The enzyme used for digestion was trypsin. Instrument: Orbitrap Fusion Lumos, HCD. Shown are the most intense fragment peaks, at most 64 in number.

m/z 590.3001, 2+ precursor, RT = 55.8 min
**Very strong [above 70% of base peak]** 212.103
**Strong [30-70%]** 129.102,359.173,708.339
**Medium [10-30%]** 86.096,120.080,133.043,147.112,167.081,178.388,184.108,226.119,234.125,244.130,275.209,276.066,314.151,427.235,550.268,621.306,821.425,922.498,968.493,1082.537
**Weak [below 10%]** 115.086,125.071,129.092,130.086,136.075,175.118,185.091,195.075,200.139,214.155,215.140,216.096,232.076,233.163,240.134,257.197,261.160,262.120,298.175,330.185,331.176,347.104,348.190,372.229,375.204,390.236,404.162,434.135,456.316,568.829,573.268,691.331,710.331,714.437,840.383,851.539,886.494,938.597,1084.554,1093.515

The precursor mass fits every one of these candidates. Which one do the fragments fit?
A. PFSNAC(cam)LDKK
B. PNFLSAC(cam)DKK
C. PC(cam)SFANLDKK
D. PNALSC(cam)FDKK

Answer: B

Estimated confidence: 90%
Assignments:
86.096  imm L/I
120.080  imm F
129.102  y1-H2O
130.086  y1-NH3
133.043  imm C(cam)
147.112  y1
184.108  a2
195.075  b2-NH3
212.103  b2
232.076  AC(cam) internal
234.125  NF-CO internal
244.130  DK internal
257.197  y2-H2O
261.160  FL internal
262.120  NF internal
275.209  y2
276.066  C(cam)D internal
331.176  a3
347.104  AC(cam)D internal
359.173  b3
372.229  y3-H2O
375.204  NFL internal
390.236  y3
404.162  C(cam)DK internal
434.135  SAC(cam)D internal
550.268  y4
621.306  y5
708.339  y6
821.425  y7
968.493  y8
1082.537  y9